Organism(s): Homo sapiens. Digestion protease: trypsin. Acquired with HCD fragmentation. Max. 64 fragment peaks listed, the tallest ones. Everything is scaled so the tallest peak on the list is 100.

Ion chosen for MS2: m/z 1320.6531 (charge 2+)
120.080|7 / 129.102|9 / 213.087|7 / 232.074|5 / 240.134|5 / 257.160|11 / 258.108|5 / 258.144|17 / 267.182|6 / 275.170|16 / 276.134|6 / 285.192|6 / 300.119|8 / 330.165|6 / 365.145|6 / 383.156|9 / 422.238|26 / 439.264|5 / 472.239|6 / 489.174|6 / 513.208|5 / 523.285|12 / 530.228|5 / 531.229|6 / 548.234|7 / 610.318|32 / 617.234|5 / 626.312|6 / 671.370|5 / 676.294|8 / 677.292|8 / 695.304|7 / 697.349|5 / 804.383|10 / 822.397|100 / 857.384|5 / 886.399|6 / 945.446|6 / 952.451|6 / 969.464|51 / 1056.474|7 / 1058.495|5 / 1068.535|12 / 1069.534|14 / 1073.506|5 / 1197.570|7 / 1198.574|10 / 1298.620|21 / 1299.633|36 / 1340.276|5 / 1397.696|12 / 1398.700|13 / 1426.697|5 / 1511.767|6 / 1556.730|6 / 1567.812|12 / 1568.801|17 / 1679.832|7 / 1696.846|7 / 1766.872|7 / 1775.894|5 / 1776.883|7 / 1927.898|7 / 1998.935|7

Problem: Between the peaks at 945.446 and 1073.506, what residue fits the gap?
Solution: Observed difference: 128.060. Matching residue: glutamine (Q). Residue mass: 128.059.

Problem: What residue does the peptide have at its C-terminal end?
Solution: Lysine, symbol K.

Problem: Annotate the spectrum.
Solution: 275.170 = y2, 422.238 = y3, 523.285 = y4, 610.318 = y5, 822.397 = y7, 969.464 = y8, 1068.535 = y9, 1197.570 = y10, 1298.620 = y11, 1397.696 = y12, 1567.812 = y14, 1766.872 = y16, 285.192 = b2, 945.446 = b9, 1073.506 = b10, 129.102 = y1-H2O, 257.160 = y2-H2O, 258.144 = y2-NH3, 804.383 = y7-H2O, 952.451 = y8-NH3, 267.182 = b2-H2O, 439.264 = b4-H2O, 626.312 = b6-NH3, 697.349 = b7-NH3, 857.384 = b8-NH3, 1056.474 = b10-NH3, 1426.697 = b14-NH3, 213.087 = internal-PD, 232.074 = internal-AC(+57.02), 258.108 = internal-AGE, 276.134 = internal-FQ, 300.119 = internal-PDS, 330.165 = internal-VTE, 548.234 = internal-PDSTF, 676.294 = internal-PDSTFQ, 120.080 = F immonium, 1069.534 = y9 13C, 1198.574 = y10 13C, 1398.700 = y12 13C

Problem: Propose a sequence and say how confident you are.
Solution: (+43.01)-KLTAGEAC(+57.02)AQGLVTEVFPDSTFQK
Chance of being right: 0.99

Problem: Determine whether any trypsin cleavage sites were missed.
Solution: Missed after K1; count 1.